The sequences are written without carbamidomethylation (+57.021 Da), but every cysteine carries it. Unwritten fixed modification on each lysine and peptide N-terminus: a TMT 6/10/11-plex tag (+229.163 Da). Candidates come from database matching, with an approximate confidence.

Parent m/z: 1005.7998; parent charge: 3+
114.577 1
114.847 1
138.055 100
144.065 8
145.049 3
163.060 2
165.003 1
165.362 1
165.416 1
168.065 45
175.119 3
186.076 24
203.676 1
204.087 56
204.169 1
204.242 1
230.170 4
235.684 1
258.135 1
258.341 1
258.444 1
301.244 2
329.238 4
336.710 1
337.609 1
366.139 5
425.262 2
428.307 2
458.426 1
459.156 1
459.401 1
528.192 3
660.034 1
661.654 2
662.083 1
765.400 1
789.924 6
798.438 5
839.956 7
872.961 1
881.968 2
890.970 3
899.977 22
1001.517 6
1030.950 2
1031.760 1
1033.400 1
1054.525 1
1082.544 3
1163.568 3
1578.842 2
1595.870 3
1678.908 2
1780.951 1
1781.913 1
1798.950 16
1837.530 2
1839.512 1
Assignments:
175.119,y1 +R
425.262,y3 +HL
765.400,y7
1054.525,y10 +STT
329.238,b1 +V
428.307,b2 +V
301.244,a1
138.055,HexNAc fragment
144.065,HexNAc fragment
168.065,HexNAc-2H2O
186.076,HexNAc-H2O
204.087,HexNAc
366.139,HexHexNAc
528.192,Hex2HexNAc
798.438,Y0²⁺
899.977,Y1²⁺
1001.517,Y2²⁺
1082.544,Y3²⁺
1163.568,Y4²⁺
1595.870,Y0
1798.950,Y1
230.170,intact tag
Best match: VVN[Glycan:HexNAc3Hex5]STTGPGEHLR
Posterior probability: 90%
Next best: n/a
Modified residues: an N-glycan of composition HexNAc3Hex5 on N3 | Formula: C119[13C]4H204N23[15N]O62 | Precursor mass error: +4.1 ppm | Intensity explained: 84% | Bonds covered: 6 of 12 | Protein match: Thrombospondin-1 (Thbs1, P35441)

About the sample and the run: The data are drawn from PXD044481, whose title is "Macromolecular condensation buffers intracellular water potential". Species: Mus musculus. Recorded for this sample: material: primary lung fibroblasts; tmt channels: control, hypoosmotic, hyperosmotic, low temperature, high temperature (duplicates) mixed in one run. Protease for the digest: trypsin. How were the spectra acquired? On Q Exactive, using HCD.